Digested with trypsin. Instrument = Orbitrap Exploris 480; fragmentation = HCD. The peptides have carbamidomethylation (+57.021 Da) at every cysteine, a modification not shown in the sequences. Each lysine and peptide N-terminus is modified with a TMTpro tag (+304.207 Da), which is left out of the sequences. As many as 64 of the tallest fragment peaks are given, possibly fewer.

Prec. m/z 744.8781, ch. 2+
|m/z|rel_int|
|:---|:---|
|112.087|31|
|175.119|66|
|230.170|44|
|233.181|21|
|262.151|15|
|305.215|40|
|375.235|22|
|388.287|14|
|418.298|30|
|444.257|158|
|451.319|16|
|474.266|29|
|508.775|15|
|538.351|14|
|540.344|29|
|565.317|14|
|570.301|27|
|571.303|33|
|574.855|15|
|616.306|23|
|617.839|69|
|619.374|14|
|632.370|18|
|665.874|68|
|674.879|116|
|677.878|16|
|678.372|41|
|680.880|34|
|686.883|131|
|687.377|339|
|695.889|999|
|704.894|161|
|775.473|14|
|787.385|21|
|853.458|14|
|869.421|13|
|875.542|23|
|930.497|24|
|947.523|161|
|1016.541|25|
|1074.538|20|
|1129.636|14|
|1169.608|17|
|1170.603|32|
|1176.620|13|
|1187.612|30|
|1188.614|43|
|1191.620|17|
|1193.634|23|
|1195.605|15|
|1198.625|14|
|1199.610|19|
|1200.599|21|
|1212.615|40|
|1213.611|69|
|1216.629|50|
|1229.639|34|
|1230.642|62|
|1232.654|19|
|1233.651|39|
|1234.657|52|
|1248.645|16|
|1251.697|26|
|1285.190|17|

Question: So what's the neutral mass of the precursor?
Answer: Applying (m/z − 1.00728) × 2 yields 1487.742 Da.

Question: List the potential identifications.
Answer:
#1 LSNRGDS[Phospho]LSR (prob. 99%)

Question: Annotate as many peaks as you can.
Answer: imm R-NH3 112.087 | y1 175.119 | y2 262.151 | intact tag 305.215 | y3 375.235 | b1 418.298 | y4-H3PO4 444.257 | b6^2+ 474.266 | b7-H3PO4^2+ 508.775 | b8-H3PO4^2+ 565.317 | y6-H3PO4 616.306 | b3 619.374 | precursor-H3PO4^2+ 695.889 | b4 775.473 | b6-NH3 930.497 | b6 947.523 | b7-H3PO4 1016.541 | b8-H3PO4 1129.636

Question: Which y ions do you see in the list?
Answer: y1, y2 and y3.